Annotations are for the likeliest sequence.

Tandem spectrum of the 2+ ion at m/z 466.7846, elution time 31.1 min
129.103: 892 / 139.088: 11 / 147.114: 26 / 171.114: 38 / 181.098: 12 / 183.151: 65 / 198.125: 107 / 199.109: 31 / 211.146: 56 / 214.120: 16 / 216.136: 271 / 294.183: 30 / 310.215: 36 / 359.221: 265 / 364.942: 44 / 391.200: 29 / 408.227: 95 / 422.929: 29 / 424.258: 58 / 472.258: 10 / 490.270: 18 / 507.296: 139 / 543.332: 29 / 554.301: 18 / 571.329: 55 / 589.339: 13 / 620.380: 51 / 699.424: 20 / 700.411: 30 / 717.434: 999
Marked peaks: 147.114 = y1, 294.183 = y2, 408.227 = y3, 507.296 = y4, 620.380 = y5, 717.434 = y6, 359.221 = y6^2, 216.136 = b2, 129.103 = y1-H2O, 391.200 = y3-NH3, 490.270 = y4-NH3, 700.411 = y6-NH3, 198.125 = b2-H2O, 199.109 = b2-NH3, 183.151 = int PI-CO, 211.146 = int PI, 214.120 = int VN, 310.215 = int PIV, 424.258 = int PIVN, 571.329 = int PIVNF
Shortlist: {"SKPIVNFK": "99%"}
Monoisotopic mass: 931.5491 Da
Source protein: Probable G-protein coupled receptor 156 (GPR156, Q8NFN8)
Residues: 799-806
Species: Homo sapiens
Precursor neutral mass: 931.555 Da
Residues whose order the peaks leave open: S1-K2

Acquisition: This sample is of Homo sapiens origin. Digestion protease: trypsin. Which fragmentation method? HCD.